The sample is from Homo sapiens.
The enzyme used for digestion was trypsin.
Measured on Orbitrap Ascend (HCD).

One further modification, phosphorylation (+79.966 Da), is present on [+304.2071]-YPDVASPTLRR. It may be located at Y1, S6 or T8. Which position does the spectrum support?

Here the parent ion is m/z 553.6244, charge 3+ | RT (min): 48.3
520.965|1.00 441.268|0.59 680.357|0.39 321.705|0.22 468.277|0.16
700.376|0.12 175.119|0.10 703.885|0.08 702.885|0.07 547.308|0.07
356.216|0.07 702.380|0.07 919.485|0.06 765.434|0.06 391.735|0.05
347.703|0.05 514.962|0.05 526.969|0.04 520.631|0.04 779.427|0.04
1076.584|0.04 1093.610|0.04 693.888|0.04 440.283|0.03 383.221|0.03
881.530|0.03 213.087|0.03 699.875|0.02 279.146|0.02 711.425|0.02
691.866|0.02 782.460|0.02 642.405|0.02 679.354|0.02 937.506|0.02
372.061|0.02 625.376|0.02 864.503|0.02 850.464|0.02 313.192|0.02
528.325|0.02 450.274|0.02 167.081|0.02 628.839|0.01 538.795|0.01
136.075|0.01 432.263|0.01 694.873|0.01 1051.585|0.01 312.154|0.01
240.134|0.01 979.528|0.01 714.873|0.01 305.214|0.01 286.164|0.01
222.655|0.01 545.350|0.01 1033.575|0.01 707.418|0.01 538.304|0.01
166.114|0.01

The modification is placed on S6, which gives [+304.2071]-YPDVAS[+79.9663]PTLRR. Ion(s) y5(2+) at 321.705, y4 at 545.350 and y5 at 642.405: match for S6, no match for T8. ion(s): b1 at 468.277, b3 at 680.357 and b4 at 779.427 | fits: S6 | does not fit: Y1.

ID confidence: 0.99
Explained peaks: imm Y = 136.075; y2(2+) = 166.114; y1 = 175.119; int. PD = 213.087; y3(2+) = 222.655; whole tag = 305.214; int. PDV = 312.154; y5-17(2+) = 313.192; y5(2+) = 321.705; y6-98(2+) = 356.216; y7-98(2+) = 391.735; a1 = 440.283; y8-98(2+) = 441.268; b1 = 468.277; p-98(3+) = 520.965; y4-17 = 528.325; y4 = 545.350; y10-98(2+) = 547.308; y5-17 = 625.376; y5 = 642.405; b3 = 680.357; b10-98(2+) = 693.888; y6-98 = 711.425; b4 = 779.427; y7-98 = 782.460; b5 = 850.464; y8-98 = 881.530; b6-98 = 919.485; y10-98 = 1093.610